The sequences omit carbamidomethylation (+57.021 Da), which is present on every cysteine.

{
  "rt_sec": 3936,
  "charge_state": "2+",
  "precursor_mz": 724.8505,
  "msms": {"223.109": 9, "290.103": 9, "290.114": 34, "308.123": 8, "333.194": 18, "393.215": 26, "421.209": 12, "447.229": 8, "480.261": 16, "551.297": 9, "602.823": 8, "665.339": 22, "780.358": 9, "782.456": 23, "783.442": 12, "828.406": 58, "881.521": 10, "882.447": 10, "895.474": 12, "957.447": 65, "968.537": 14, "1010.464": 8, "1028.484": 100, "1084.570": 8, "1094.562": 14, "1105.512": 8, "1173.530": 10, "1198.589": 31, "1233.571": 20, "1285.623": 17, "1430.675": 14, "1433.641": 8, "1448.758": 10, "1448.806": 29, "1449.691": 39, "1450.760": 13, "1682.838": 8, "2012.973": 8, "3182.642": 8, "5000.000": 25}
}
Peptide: YSGLAEYNAFWK
Assignment confidence: 99%
Calculated mass: 1447.6772 Da | Precursor mass error: +6.4 ppm | Explained intensity: 55% | Backbone bonds with an ion: 10 of 11 | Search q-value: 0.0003 | Observed mass: 1447.686 Da
Peaks accounted for:
223.11	a2
290.11	b3-H2O
308.12	b3
333.19	y2
393.22	a4
421.21	b4
480.26	y3
551.30	y4
665.34	y5
828.41	y6
957.45	y7
1028.48	y8
1198.59	y10
1285.62	y11

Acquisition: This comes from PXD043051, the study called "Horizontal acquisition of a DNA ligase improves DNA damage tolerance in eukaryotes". organism=Adineta vaga. Experimental condition: material: whole animal soluble protein extract. Digestion of the proteins employed trypsin. Note that the instrument was timsTOF Pro.